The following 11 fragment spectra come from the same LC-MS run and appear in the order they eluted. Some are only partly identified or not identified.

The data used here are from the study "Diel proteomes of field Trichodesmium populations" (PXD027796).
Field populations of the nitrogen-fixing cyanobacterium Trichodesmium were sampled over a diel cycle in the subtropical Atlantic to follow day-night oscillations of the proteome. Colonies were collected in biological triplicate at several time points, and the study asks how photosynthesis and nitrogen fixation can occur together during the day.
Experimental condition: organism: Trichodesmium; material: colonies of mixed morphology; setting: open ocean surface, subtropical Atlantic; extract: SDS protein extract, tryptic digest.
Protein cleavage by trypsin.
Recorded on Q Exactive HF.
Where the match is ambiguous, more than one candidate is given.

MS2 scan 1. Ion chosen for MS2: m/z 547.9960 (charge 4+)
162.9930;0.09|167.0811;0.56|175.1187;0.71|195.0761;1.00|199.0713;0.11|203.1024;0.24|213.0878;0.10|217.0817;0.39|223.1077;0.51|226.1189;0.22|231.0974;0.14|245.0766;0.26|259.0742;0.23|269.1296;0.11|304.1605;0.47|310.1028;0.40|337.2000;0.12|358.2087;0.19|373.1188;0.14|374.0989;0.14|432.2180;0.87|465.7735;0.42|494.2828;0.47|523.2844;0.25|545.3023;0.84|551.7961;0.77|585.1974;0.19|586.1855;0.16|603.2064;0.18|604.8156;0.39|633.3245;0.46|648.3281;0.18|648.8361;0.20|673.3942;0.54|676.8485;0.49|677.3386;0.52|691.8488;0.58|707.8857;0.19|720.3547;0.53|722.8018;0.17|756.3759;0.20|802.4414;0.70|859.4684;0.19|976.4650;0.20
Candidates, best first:
* QM[+15.9949]EETDSSYDK[+57.0215]EKLQER (25%)
* [+57.0215]-QM[+15.9949]EETDSSYDKEKLQER (15%)
* QM[+15.9949]EE[+57.0215]TDSSYDKEKLQER (10%)
* QM[+15.9949]E[+57.0215]ETDSSYDKEKLQER (10%)
Too few site-determining ions to place the modification firmly.
Precursor neutral mass: 2187.955 Da
Ion assignments (first sequence):
m/z 432.2180: y3
m/z 545.3023: y4
m/z 551.7961: y8++
m/z 175.1187: y1
m/z 802.4414: y6
m/z 673.3942: y5
m/z 720.3547: y11++
m/z 676.8485: y10++
m/z 494.2828: y7++
m/z 304.1605: y2
m/z 633.3245: y9++
m/z 217.0817: int(TD)
m/z 203.1024: int(ET-CO)
m/z 259.0742: b2-NH3
m/z 231.0974: int(ET)
m/z 337.2000: y5++
m/z 199.0713: int(TD-H2O)
m/z 213.0878: int(ET-H2O)

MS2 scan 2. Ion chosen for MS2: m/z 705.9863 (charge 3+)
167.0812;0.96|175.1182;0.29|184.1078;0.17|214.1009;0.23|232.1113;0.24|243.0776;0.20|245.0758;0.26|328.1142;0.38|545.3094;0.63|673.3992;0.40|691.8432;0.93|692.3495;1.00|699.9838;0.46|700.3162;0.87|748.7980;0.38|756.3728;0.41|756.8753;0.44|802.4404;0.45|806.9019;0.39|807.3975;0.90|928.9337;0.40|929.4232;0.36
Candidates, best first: none found
Precursor neutral mass: 2114.937 Da

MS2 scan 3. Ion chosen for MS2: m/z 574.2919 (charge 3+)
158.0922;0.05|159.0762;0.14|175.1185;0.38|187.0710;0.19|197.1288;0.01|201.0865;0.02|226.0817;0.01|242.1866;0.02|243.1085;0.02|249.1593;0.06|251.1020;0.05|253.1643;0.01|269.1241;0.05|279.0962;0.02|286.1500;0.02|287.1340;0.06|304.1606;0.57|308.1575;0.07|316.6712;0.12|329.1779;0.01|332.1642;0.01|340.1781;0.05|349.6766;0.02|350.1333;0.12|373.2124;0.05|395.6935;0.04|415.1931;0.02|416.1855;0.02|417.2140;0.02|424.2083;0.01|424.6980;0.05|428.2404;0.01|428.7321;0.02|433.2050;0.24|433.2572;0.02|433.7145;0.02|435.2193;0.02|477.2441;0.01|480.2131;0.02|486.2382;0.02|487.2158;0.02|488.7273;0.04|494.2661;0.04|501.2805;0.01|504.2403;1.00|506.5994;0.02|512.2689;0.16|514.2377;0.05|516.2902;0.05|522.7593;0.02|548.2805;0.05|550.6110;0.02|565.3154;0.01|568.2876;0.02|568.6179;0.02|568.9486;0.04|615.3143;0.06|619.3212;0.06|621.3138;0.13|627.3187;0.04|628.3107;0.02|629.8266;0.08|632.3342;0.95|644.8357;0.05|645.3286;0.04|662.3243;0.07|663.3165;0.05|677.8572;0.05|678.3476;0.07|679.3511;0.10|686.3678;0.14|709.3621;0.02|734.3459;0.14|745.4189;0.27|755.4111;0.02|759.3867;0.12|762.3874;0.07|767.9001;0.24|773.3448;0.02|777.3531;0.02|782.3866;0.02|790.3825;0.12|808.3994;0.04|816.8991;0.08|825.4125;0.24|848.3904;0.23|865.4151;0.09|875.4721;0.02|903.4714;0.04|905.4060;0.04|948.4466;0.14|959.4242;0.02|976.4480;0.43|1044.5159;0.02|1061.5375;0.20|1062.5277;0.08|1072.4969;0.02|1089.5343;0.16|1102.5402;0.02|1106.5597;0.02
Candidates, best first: unassigned
Precursor neutral mass: 1719.854 Da

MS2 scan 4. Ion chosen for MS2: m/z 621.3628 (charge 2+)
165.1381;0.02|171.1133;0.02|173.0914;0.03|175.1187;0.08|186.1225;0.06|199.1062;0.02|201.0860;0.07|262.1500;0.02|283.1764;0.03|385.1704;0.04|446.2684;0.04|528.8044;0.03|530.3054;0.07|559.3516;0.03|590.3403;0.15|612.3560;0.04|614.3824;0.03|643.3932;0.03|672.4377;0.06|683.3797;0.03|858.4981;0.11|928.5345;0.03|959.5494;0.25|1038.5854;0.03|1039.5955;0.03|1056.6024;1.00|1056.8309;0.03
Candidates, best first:
* [+57.0215]-KPTGEILAISR (50%)
* K[+57.0215]PTGEILAISR (40%)
Too few site-determining ions to place the modification firmly.
Precursor neutral mass: 1240.711 Da
Ion assignments (first sequence):
m/z 1056.6024: y10
m/z 959.5494: y9
m/z 858.4981: y8
m/z 175.1187: y1
m/z 672.4377: y6
m/z 186.1225: b1
m/z 612.3560: p-H2O++
m/z 385.1704: int(PTGE)
m/z 446.2684: y4
m/z 1039.5955: y10-H2O isotope
m/z 559.3516: y5
m/z 1038.5854: y10-H2O
m/z 528.8044: y10++
m/z 283.1764: b2
m/z 683.3797: b6
m/z 262.1500: y2
m/z 199.1062: int(PT)
m/z 171.1133: int(PT-CO)

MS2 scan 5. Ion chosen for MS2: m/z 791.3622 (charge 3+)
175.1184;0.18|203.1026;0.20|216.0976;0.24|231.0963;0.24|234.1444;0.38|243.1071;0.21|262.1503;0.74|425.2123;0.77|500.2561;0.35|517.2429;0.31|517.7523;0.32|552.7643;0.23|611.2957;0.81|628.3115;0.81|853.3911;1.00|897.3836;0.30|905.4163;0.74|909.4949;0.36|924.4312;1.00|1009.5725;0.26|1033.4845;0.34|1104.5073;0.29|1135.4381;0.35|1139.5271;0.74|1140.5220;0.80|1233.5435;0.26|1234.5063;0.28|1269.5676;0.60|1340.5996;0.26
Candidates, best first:
* RSQQQYNQAQ[+0.9840]SQANQWYSR (75%)
* RSQQQYNQAQSQ[+0.9840]ANQWYSR (10%)
Precursor neutral mass: 2371.065 Da
Ion assignments (first sequence):
m/z 924.4312: y7
m/z 853.3911: y6
m/z 628.3115: b5
m/z 611.2957: y4
m/z 1140.5220: y9 isotope
m/z 425.2123: y3
m/z 262.1503: y2
m/z 1139.5271: y9
m/z 905.4163: b7
m/z 500.2561: b4
m/z 1033.4845: b8
m/z 517.7523: y8-H2O++
m/z 517.2429: b8++
m/z 1104.5073: b9
m/z 1233.5435: b10
m/z 216.0976: int(SQ)
m/z 552.7643: b9++
m/z 243.1071: int(NQ)
m/z 175.1184: y1

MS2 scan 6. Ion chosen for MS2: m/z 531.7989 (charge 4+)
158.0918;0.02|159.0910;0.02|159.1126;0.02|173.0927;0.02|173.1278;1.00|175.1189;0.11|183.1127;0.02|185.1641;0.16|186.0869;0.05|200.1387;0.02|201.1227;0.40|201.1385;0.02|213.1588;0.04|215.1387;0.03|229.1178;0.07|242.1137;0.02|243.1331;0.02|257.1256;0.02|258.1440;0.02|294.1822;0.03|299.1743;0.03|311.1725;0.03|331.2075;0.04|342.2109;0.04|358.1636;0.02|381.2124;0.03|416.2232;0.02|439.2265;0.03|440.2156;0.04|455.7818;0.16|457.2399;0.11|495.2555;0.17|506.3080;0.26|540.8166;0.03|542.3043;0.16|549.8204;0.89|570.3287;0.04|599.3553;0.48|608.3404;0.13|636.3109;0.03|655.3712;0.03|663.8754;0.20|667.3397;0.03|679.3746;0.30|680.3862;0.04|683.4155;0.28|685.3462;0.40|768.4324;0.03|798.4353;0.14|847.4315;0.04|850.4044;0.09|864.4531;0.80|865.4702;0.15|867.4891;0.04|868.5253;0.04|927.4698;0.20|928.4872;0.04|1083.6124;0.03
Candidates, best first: no confident match
Precursor neutral mass: 2123.166 Da

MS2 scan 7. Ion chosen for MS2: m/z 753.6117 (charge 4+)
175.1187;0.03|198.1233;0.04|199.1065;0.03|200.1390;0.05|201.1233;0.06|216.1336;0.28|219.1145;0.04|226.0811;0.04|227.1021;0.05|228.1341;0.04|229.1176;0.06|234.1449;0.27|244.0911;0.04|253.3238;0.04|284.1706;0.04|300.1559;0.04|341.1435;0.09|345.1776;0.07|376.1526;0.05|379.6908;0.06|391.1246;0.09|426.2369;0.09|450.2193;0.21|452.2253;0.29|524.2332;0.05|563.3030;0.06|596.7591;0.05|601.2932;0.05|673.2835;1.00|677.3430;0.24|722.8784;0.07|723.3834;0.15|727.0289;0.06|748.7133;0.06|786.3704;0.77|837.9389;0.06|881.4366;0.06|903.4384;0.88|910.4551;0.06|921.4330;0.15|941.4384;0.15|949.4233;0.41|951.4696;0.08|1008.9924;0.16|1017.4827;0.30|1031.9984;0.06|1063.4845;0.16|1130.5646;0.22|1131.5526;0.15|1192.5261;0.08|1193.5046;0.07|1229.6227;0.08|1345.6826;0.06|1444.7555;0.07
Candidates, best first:
* TREGNDLYNEMIESKVINPENLSESK picked at isotope +2 (60%)
* TREGNDLYN[+0.9840]EMIESKVINPENLSESK picked at isotope +1 (25%)
Deamidation and a 13C precursor both add about 1 Da.
Precursor neutral mass: 3010.418 Da (M+2 peak)
Ion assignments (first sequence):
m/z 673.2835: b6
m/z 903.4384: y8
m/z 786.3704: b7
m/z 949.4233: b8
m/z 1017.4827: y9
m/z 452.2253: y8++
m/z 216.1336: y2-H2O
m/z 234.1449: y2
m/z 677.3430: y6
m/z 1130.5646: y10
m/z 450.2193: y4
m/z 1063.4845: b9
m/z 921.4330: a8
m/z 723.3834: y13++ isotope
m/z 341.1435: int(NPE)
m/z 1229.6227: y11
m/z 1192.5261: b10
m/z 345.1776: y3-H2O
m/z 722.8784: y13++
m/z 1444.7555: y13
m/z 229.1176: int(DL)
m/z 563.3030: y5
m/z 201.1233: int(LS)
m/z 596.7591: b10++
m/z 200.1390: int(IN-CO)
m/z 227.1021: int(PE)
m/z 228.1341: int(IN)
m/z 244.0911: int(NE)
m/z 226.0811: int(NE-H2O)
m/z 199.1065: int(PE-CO)

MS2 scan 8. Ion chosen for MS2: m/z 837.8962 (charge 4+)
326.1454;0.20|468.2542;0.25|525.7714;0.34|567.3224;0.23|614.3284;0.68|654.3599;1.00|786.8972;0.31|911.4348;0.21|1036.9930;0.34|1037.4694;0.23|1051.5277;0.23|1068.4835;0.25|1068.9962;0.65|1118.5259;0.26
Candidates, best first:
* RPDVVSPGGNAYGEEM[+15.9949]TATC[+71.0371]LRDLDYYLR (35%)
Precursor neutral mass: 3347.556 Da
Ion assignments:
m/z 654.3599: b6
m/z 614.3284: y4
m/z 525.7714: b11++
m/z 786.8972: y12++
m/z 1118.5259: b21++
m/z 468.2542: b4
m/z 1068.4835: y17++
m/z 567.3224: b5
m/z 326.1454: int(PGGN)

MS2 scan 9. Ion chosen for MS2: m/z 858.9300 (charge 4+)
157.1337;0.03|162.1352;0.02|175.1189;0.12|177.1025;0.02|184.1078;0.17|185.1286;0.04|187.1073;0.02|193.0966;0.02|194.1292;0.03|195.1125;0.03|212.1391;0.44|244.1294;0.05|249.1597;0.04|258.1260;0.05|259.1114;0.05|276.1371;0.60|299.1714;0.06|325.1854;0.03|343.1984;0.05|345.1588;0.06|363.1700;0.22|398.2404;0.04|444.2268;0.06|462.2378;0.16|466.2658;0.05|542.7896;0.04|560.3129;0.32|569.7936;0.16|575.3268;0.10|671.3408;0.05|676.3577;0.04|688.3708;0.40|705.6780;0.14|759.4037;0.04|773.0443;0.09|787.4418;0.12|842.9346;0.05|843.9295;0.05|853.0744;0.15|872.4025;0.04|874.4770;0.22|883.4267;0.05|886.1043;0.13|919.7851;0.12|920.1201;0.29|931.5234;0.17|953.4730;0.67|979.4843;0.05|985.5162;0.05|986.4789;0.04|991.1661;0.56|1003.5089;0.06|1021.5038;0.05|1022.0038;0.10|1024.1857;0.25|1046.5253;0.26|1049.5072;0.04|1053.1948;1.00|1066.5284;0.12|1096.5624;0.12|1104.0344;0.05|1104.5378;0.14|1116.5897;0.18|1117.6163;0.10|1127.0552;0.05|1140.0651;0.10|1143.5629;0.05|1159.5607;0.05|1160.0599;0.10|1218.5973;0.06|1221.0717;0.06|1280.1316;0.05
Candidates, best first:
* M[+15.9949]KSVLSTTVASADLAGRFPSGSDLESVQGSLQR + a sodium ion in place of a proton (+21.982 Da) (site open) (40%)
Precursor neutral mass: 3431.691 Da
Ion assignments:
m/z 1053.1948: y31+++
m/z 953.4730: y28+++
m/z 276.1371: b2
m/z 991.1661: y29+++
m/z 212.1391: b2-CH4SO
m/z 688.3708: y6
m/z 560.3129: y5
m/z 1024.1857: y30+++
m/z 874.4770: y8
m/z 363.1700: b3
m/z 1116.5897: y10
m/z 462.2378: b4
m/z 705.6780: b21+++
m/z 175.1189: y1
m/z 787.4418: y7
m/z 575.3268: b5
m/z 773.0443: b23+++
m/z 299.1714: b3-CH4SO
m/z 1003.5089: y9
m/z 345.1588: b3-H2O
m/z 444.2268: b4-H2O
m/z 258.1260: b2-H2O
m/z 842.9346: p-CH4SO++++
m/z 985.5162: y9-H2O
m/z 1280.1316: b25++
m/z 259.1114: b2-NH3
m/z 671.3408: y6-NH3
m/z 986.4789: y9-NH3
m/z 398.2404: b4-CH4SO
m/z 1049.5072: b21-NH3++
m/z 185.1286: int(LA)
m/z 157.1337: int(LA-CO)
m/z 187.1073: int(SV)

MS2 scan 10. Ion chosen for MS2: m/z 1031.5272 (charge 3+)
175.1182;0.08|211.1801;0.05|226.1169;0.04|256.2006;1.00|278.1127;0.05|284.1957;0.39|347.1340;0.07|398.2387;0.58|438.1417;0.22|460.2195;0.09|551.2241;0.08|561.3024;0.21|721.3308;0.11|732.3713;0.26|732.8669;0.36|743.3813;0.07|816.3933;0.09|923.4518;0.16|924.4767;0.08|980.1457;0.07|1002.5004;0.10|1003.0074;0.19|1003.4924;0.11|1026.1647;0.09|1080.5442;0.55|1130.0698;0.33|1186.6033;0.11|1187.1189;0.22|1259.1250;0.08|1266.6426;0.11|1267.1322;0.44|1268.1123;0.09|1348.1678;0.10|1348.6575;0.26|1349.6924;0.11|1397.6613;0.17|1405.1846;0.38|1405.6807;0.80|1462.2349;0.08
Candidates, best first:
* [+57.0215]-LINYC[+57.0215]LVVGGTGPLDEWGIAGQREVYR (35%)
Precursor neutral mass: 3091.560 Da
Ion assignments:
m/z 256.2006: a2
m/z 1405.6807: y25++ isotope
m/z 398.2387: b3
m/z 1080.5442: y20++
m/z 284.1957: b2
m/z 1405.1846: y25++
m/z 732.8669: y12++ isotope
m/z 1130.0698: y21++
m/z 732.3713: y12++
m/z 438.1417: int(NYC[+57.0215])
m/z 561.3024: b4
m/z 1003.0074: y18++ isotope
m/z 923.4518: y16++
m/z 1266.6426: y23++
m/z 1186.6033: y22++
m/z 721.3308: b5
m/z 1348.1678: y24++
m/z 1002.5004: y18++
m/z 816.3933: b6-H2O
m/z 551.2241: int(INYC[+57.0215])
m/z 175.1182: y1
m/z 278.1127: int(NY)

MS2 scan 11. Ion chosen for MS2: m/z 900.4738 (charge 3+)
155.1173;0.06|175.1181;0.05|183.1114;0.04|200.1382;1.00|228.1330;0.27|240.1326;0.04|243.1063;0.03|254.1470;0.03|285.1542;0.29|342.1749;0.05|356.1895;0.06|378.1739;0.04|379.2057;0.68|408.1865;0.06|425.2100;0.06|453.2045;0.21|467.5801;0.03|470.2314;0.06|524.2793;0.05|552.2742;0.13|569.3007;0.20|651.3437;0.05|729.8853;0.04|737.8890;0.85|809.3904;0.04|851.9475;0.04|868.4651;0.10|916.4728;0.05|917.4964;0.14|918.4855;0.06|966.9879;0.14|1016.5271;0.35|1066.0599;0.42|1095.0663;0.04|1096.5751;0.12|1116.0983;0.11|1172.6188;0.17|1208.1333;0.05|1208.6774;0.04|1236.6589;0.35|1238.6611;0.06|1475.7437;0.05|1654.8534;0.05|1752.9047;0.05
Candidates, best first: unknown
Precursor neutral mass: 2698.400 Da